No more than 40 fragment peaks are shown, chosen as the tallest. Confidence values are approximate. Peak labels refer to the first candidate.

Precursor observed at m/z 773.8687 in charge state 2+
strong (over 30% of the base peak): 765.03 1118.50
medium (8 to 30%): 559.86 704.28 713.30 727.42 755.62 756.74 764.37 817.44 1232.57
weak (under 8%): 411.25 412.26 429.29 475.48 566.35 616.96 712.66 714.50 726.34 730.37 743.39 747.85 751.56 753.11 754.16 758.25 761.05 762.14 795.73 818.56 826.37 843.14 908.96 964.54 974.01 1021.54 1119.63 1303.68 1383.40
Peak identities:
mz,ion
411.25,b4-18
429.29,b4
475.48,y4
559.86,y10^2
566.35,b6-17
616.96,y11^2
704.28,y6
713.30,b7-17
714.50,b7-17 13C
730.37,b7
765.03,p-18^2
817.44,y7
818.56,y7 13C
826.37,b8-17
964.54,y8
1021.54,y9
1118.50,y10
1119.63,y10 13C
1232.57,y11
1303.68,y12
Top hit: QDANPGFINDAWAK, probability 99%
Modifications: none
Monoisotopic mass: 1545.7212 Da
Bonds covered: 8 of 13
Measured neutral mass: 1545.723 Da

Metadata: The study's record names Bathymodiolus thermophilus and Bathymodiolus azoricus. Experimental condition: material: gill tissue. Proteins were cut into peptides with trypsin. Fragment tolerance: 0.5 m/z.